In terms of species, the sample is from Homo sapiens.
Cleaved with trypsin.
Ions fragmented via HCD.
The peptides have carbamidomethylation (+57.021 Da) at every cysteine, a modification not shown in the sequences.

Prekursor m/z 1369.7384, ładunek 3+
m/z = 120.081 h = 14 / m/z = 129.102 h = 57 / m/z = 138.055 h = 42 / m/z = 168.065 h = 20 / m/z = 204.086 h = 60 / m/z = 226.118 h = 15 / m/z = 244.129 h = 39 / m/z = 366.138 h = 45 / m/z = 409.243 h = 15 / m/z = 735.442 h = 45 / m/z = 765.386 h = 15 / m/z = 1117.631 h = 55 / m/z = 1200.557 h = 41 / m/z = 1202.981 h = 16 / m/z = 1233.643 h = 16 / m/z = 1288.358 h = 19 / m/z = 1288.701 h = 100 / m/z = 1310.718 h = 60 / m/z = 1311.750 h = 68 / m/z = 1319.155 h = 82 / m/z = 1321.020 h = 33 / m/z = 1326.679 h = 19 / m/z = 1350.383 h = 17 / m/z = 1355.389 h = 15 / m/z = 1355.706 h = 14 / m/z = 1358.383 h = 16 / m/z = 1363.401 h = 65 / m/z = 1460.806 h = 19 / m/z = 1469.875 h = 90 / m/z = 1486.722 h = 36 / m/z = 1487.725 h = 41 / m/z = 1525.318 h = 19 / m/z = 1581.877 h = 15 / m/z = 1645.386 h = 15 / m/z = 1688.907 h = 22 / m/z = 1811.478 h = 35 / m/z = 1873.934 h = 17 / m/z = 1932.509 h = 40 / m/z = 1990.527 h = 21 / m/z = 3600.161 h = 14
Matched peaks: 409.243 is y3, 1469.875 is y12, 735.442 is y12^2+, 1117.631 is y19^2+, 1310.718 is y22^2+, 1288.358 is y35^3+, 244.129 is b2, 1486.722 is b15, 1319.155 is b25^2+, 129.102 is y1-H2O, 226.118 is b2-H2O, 1363.401 is p-H2O^3+, 1288.701 is y35^3+ M+1, 1487.725 is b15 M+1
Candidate sequences:
* KDGNASGTTLLEALDCILPPTRPTDKPLRLPLQDVYK picked at isotope +1 - 60%